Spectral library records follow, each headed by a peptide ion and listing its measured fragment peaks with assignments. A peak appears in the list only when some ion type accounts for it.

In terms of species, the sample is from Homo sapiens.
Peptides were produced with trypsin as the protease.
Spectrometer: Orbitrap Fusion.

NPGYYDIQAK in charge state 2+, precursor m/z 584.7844
155.081 180 int. PG
184.107 172 a2
193.096 173 int. GY-CO
195.075 293 b2-NH3
201.122 117 y2-NH3
212.102 456 b2
218.149 327 y2
221.090 81 int. GY
242.149 96 int. IQ
252.097 162 b3-NH3
269.123 113 b3
279.097 98 int. YD
318.144 114 int. PGY
328.198 148 y3-H2O
329.182 215 y3-NH3
346.208 190 y3
357.176 82 int. DIQ
415.163 86 b4-NH3
442.159 88 int. YYD
459.292 324 y4
527.764 999 y9++
574.320 597 y5
575.781 383 precursor-H2O++
576.276 450 precursor-NH3++
596.234 146 int. PGYYD
737.382 727 y6
900.445 348 y7
957.468 574 y8
Posterior probability: 99%